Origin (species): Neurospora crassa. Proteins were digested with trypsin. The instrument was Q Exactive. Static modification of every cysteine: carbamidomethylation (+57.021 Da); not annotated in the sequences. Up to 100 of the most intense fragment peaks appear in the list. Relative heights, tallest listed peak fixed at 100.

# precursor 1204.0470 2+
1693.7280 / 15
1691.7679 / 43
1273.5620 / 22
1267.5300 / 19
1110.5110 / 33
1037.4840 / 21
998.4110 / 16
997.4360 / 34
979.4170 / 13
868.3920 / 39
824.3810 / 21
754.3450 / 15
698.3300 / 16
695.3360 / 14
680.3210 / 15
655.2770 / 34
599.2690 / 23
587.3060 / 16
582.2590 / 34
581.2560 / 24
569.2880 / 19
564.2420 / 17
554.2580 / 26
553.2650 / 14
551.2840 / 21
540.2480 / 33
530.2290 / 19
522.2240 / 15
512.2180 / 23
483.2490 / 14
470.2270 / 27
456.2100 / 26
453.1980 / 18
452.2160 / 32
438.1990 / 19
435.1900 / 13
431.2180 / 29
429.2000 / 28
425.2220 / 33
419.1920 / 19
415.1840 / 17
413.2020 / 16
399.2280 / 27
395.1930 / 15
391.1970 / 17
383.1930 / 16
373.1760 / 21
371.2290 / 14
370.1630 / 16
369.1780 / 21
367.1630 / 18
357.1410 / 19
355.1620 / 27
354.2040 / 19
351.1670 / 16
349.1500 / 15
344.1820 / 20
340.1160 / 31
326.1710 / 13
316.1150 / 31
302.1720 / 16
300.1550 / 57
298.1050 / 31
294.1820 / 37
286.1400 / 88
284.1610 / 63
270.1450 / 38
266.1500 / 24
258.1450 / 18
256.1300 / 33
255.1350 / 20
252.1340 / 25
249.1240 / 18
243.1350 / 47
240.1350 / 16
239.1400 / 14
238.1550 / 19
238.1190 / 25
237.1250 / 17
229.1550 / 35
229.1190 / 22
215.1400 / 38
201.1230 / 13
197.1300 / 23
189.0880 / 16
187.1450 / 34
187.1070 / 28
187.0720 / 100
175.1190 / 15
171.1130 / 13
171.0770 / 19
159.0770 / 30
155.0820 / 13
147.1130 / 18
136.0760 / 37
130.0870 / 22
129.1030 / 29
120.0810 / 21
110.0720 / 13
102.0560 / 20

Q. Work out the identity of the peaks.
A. 147.1130 y1; 294.1820 y2; 425.2220 y3; 540.2480 y4; 655.2770 y5; 754.3450 y6; 868.3920 y7; 997.4360 y8; 1110.5110 y9; 1691.7679 y14; 187.0720 b2; 286.1400 b3; 373.1760 b4; 587.3060 b6; 129.1030 y1-H2O; 130.0870 y1-NH3; 979.4170 y8-H2O; 355.1620 b4-H2O; 456.2100 b5-H2O; 569.2880 b6-H2O; 698.3300 b7-H2O; 159.0770 a2; 258.1450 a3; 238.1190 int PGT-H2O; 256.1300 int PGT; 284.1610 int STL-H2O; 302.1720 int STL; 326.1710 int TLE-H2O; 344.1820 int TLE; 419.1920 int PGTY; 431.2180 int STLE; 582.2590 int PGTYY; 102.0560 Imm-E; 120.0810 Imm-F; 136.0760 Imm-Y

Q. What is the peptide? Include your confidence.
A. GEVSTLEPGTYYLENVDDMFK (prob. 90%)

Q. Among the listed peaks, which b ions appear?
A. b2, b3, b4 and b6.

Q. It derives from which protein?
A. Hydroxymethylglutaryl-CoA synthase (NCU03922, Q1K5Z3), residues 427 to 447.